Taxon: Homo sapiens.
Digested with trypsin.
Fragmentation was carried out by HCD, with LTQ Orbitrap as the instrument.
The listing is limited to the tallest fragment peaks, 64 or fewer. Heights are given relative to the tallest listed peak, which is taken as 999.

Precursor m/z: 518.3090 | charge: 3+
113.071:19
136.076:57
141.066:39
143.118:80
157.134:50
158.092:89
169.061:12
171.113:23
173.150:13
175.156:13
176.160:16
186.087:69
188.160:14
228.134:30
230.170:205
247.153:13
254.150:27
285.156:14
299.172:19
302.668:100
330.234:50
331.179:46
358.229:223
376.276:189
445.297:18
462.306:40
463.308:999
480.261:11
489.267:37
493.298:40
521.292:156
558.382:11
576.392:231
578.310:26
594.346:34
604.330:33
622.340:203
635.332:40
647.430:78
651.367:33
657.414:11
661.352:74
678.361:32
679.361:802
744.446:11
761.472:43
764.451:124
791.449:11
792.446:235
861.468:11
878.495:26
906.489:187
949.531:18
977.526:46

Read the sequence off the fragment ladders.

Precursor m/z 518.3090, charge 3+, neutral mass 1551.905 Da.

y ions in order from the C-terminus, measured from water plus a proton (19.018):
y1 376.276: +357.258 = K(+229.16)
y2 463.308: +87.032 = S
y3 576.392: +113.084 = L/I
y4 647.430: +71.038 = A
y5 761.472: +114.042 = N
Step from the last y ion to MH+: 791.44 = an unassigned stretch

b series from the N-terminal end, starting value H+ (1.007):
b1 358.229: +357.222 = Q with the terminal +229.16
b2 521.292: +163.063 = Y
b3 622.340: +101.048 = T
b4 679.361: +57.021 = G
b5 792.446: +113.085 = L/I
b6 906.489: +114.043 = N
b7 977.526: +71.037 = A
Last b -> MH+ - H2O (whole peptide): 557.38 = an unassigned stretch

We match the spectrum to (tmt)-QYTGINAISK(tmt), calculated mass 1551.903 Da. The masses do not tell L from I, so that choice is not read from the ladders.

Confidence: 0.99
Fragment annotation: 136.076 = Imm-Y; 143.118 = int GI-28; 158.092 = int NA-28; 171.113 = int GI; 186.087 = int NA; 228.134 = int IN; 230.170 = intact tag; 285.156 = int GIN; 299.172 = int INA; 330.234 = a1; 358.229 = b1; 376.276 = y1; 445.297 = y2-18; 463.308 = y2; 493.298 = a2; 521.292 = b2; 558.382 = y3-18; 576.392 = y3; 594.346 = a3; 604.330 = b3-18; 622.340 = b3; 647.430 = y4; 651.367 = a4; 661.352 = b4-18; 679.361 = b4; 744.446 = y5-17; 761.472 = y5; 764.451 = a5; 792.446 = b5; 878.495 = a6; 906.489 = b6; 949.531 = a7; 977.526 = b7